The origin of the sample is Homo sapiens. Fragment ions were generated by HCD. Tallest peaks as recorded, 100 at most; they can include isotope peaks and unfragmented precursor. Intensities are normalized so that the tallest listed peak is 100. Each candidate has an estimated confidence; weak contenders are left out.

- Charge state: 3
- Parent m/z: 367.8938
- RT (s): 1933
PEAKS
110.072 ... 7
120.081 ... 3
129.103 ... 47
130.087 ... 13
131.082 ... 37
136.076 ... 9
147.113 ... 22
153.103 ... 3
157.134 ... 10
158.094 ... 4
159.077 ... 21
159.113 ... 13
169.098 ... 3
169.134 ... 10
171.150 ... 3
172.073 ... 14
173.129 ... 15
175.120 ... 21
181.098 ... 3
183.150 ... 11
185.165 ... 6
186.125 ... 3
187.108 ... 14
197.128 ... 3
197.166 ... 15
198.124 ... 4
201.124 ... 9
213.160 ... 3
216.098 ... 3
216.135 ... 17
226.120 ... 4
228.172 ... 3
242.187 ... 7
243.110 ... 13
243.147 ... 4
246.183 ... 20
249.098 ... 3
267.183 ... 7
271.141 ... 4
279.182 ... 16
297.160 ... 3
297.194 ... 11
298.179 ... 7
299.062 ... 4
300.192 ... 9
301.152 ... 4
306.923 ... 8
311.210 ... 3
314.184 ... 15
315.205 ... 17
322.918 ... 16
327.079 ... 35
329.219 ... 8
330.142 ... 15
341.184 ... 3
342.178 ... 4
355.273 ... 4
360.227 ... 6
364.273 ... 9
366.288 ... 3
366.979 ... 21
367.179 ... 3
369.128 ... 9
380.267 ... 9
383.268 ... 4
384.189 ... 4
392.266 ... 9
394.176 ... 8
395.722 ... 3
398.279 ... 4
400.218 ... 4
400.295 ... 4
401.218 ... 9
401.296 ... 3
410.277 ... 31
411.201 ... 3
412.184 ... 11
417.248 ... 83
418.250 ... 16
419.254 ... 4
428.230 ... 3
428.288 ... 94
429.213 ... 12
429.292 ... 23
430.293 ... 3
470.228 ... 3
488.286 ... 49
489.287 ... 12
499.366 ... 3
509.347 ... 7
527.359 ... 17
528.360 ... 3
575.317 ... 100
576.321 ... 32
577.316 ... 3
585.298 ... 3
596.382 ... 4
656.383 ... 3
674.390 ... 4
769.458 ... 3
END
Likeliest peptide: KSVLVSAGNVK - 0.99
Molecular formula: C48H88N14O15 | Calculated monoisotopic mass: 1100.6554 Da | Error: +3.8 ppm | Bond coverage: 9 of 10 | From protein: Cytoplasmic dynein 1 heavy chain 1 (DYNC1H1, Q14204) | Protein positions: 2094-2104 | Organism: Homo sapiens | Order not fixed by the main ion series: K1-S2
What each peak is: 129.103 is y1-H2O, 130.087 is y1-NH3, 131.082 is internal-SA-CO, 147.113 is y1, 159.077 is internal-SA, 159.113 is internal-SV-CO, 169.098 is internal-SV-H2O, 172.073 is internal-GN, 185.165 is internal-VL-CO, 187.108 is internal-SV, 198.124 is b2-H2O, 213.160 is internal-VL, 216.098 is internal-SAG, 216.135 is b2, 228.172 is y2-H2O, 243.110 is internal-AGN, 246.183 is y2, 271.141 is internal-GNV, 297.194 is b3-H2O, 298.179 is b3-NH3, 300.192 is internal-SVL, 315.205 is b3, 330.142 is internal-SAGN, 342.178 is internal-AGNV, 360.227 is y3, 400.218 is y4-NH3, 400.295 is a4, 410.277 is b4-H2O, 417.248 is y4, 418.250 is y4+i, 419.254 is y4+2i, 428.288 is b4, 429.292 is b4+i, 430.293 is b4+2i, 488.286 is y5, 489.287 is y5+i, 499.366 is a5, 509.347 is b5-H2O, 527.359 is b5, 528.360 is b5+i, 575.317 is y6, 576.321 is y6+i, 596.382 is b6-H2O, 656.383 is y7-H2O, 674.390 is y7, 769.458 is y8-H2O